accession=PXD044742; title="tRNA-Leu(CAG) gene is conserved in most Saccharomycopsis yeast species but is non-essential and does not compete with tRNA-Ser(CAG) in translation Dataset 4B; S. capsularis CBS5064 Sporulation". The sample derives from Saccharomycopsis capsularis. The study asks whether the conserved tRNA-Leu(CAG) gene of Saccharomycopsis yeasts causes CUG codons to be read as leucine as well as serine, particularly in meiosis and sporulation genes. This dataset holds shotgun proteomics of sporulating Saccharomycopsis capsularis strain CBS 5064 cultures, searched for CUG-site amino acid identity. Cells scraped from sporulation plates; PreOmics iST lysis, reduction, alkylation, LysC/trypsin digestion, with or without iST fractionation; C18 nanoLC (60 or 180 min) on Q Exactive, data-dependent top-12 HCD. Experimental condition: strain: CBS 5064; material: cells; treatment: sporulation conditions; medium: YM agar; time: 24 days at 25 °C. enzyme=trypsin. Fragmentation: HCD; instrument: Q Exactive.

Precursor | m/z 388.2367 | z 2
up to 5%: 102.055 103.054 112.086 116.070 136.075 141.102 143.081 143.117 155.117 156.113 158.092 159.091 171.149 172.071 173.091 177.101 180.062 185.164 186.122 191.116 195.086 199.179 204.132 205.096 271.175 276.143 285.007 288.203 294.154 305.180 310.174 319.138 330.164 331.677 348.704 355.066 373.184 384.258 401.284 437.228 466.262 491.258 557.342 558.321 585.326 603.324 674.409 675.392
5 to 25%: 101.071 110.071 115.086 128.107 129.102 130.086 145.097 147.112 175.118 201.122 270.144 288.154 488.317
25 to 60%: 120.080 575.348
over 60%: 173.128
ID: TVSSLLR
P(correct): 0.50
Alternative assignments: TVSSIIR (0.50)
These differ only by I and L, which have the same mass.
Peak labels (first sequence): 112.086: immonium R-NH3 | 158.092: y1-NH3 | 173.128: a2 | 175.118: y1 | 201.122: b2 | 270.144: b3-H2O | 271.175: y2-NH3 | 288.154: b3 | 288.203: y2 | 384.258: y3-NH3 | 401.284: y3 | 488.317: y4 | 557.342: y5-H2O | 558.321: y5-NH3 | 575.348: y5